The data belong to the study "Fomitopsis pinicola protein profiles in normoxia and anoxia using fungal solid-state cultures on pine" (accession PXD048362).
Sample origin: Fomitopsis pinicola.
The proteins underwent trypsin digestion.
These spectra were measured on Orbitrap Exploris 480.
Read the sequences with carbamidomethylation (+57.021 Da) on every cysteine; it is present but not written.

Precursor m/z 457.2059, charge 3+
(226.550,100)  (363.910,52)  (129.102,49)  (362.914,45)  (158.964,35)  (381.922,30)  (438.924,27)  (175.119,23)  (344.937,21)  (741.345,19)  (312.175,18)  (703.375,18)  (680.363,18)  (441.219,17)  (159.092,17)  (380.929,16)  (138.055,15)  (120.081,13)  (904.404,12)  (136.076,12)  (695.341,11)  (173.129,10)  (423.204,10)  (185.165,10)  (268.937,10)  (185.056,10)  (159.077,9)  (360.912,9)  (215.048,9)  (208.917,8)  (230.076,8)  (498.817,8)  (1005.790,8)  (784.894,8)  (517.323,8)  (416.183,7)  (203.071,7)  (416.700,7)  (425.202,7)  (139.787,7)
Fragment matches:
mz,ion
136.076,Imm-Y
159.092,Imm-W
175.119,y1
230.076,b2
312.175,y2
423.204,y3-H2O
441.219,y3
741.345,y6
904.404,y7
Best hit: DNVHYGGWEHR 0.99
Monoisotopic mass: 1368.5959 Da; Share of listed intensity explained: 19%; Bonds covered: 6 of 10; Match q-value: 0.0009; Protein match: Glucosidase II subunit alpha (FOMPIDRAFT_158335, S8ECS5); Observed mass: 1368.596 Da